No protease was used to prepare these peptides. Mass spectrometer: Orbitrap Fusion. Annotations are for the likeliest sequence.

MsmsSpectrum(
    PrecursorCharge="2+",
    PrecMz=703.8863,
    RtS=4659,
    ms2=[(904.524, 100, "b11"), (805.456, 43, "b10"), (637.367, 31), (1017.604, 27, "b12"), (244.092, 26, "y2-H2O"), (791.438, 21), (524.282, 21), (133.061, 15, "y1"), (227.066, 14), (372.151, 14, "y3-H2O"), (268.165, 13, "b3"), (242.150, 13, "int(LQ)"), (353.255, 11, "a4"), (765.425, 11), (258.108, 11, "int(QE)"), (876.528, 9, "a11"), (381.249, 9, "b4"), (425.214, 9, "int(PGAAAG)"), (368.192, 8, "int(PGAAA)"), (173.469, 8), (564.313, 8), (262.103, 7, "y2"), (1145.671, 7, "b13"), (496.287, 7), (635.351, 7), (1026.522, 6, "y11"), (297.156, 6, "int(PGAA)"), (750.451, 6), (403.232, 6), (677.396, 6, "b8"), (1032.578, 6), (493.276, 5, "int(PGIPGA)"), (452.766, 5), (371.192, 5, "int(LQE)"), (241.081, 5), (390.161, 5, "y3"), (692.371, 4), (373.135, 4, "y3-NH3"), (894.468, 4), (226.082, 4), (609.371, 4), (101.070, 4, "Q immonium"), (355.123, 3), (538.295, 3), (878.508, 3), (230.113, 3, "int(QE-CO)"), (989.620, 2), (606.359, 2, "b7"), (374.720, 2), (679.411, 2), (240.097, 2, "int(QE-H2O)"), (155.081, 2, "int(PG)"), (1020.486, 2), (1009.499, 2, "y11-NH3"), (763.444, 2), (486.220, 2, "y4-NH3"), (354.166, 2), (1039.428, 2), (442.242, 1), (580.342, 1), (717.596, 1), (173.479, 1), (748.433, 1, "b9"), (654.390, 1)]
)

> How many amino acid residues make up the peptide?
Its length is 15 residues.

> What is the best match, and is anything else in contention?
1) IPGIPGAAAGVLQEN (confidence 99%)

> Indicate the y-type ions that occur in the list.
y1, y2, y3 and y11.

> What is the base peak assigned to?
The ion observed at m/z 904.524 is b11. It represents the first 11 residues (IPGIPGAAAGV), charge 1+.